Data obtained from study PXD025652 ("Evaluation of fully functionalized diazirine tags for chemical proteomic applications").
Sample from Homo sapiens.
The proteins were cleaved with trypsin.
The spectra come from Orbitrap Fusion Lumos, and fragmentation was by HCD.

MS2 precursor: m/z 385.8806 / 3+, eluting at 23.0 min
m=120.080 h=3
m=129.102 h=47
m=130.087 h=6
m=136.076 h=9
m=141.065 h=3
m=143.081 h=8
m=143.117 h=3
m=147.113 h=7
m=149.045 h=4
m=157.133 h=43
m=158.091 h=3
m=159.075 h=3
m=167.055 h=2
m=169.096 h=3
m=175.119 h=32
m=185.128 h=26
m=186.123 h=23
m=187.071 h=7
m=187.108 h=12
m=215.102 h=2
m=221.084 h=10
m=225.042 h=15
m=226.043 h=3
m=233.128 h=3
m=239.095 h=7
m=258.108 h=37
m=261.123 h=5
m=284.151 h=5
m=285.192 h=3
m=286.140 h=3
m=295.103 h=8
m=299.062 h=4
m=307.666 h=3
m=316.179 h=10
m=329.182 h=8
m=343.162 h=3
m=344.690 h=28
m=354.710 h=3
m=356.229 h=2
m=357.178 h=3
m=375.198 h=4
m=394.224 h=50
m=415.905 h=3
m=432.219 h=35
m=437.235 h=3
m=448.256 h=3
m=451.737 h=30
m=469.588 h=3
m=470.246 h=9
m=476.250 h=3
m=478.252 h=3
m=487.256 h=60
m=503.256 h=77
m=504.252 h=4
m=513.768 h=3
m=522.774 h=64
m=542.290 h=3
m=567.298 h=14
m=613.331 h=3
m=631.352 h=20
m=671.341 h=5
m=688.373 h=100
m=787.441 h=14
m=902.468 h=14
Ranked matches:
1. KSPYLPSAHR, probability 0.90
Modified residues: none
Error: +0.3 ppm
Bond coverage: 4 of 9
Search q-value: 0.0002
Residues whose order the peaks leave open: K1-Y4, S7-H9
Fragment matches:
* 136.076 = imm. Y
* 158.091 = y1-NH3
* 175.119 = y1
* 284.151 = y5 2+
* 285.192 = a3
* 448.256 = a4
* 470.246 = y4
* 476.250 = b4
* 567.298 = y5
Likely interfering peptide: LAADVGKAGAER, charge 3, m/z 386.55; its peaks: b2 185.128, y3 375.198, y4 432.219, y5 503.256, y6 631.352, y7 688.373, y8 787.441, y9 902.468